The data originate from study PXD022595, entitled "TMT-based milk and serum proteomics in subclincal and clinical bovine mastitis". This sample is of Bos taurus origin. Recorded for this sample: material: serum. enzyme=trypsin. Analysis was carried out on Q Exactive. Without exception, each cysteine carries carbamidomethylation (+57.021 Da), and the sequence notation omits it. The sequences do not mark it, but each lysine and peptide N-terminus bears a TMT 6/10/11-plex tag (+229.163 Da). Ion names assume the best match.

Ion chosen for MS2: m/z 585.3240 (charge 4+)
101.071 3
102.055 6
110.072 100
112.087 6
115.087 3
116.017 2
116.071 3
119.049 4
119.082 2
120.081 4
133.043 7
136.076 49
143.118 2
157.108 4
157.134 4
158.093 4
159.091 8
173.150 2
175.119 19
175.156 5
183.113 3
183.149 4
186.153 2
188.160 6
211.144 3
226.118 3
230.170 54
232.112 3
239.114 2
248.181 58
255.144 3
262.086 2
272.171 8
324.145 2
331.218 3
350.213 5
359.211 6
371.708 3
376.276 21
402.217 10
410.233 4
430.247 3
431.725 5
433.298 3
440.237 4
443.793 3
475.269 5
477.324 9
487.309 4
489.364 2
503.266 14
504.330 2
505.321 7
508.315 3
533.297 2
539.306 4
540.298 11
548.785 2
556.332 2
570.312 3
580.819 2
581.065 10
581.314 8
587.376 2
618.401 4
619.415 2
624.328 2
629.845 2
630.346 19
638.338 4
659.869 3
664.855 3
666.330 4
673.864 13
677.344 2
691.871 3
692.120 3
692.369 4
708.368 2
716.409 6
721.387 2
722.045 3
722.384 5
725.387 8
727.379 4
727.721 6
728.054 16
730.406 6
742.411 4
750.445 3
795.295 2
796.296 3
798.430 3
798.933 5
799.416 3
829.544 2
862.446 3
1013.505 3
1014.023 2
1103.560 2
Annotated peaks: y1 +R 175.119, y2 +P 272.171, y4 +QR 556.332, y5 +W 742.411, y5 2+ 371.708, y6 2+ +H 440.237, y8 2+ +SI 540.298, b1 +E 359.211, b2 +A 430.247, b4 2+ +VK 443.793, b5 2+ +E 508.315, b7 2+ +ED 630.346, b8 2+ +S 673.864, b9 2+ +I 730.406, b10 2+ +H 798.933, y1-H2O 157.108, y1-NH3 158.093, y2-NH3 255.144, y4-NH3 539.306, y5-NH3 725.387, y6-NH3 862.446, y6-NH3 2+ 431.725, b8-H2O 2+ 664.855, a1 331.218, precursor-H2O 4+ 580.819, precursor-NH3 4+ 581.065, immonium Q 101.071, immonium E 102.055, immonium H 110.072, immonium R-NH3 112.087, immonium W 159.091, cleaved tag 230.170, precursor-NH3 4+ 13C 581.314
Best match: EAVKEEDSIHWQRPR, probability 99%
PTMs: only the fixed ones; Formula: C97[13C]8H166N28[15N]2O30; Monoisotopic mass: 2337.2595 Da; Mass error: +3.1 ppm; Cleavages seen: 11 of 14; Precursor neutral mass: 2337.267 Da; Order taken from the database: V3-K4, E6-D7, Q12-R13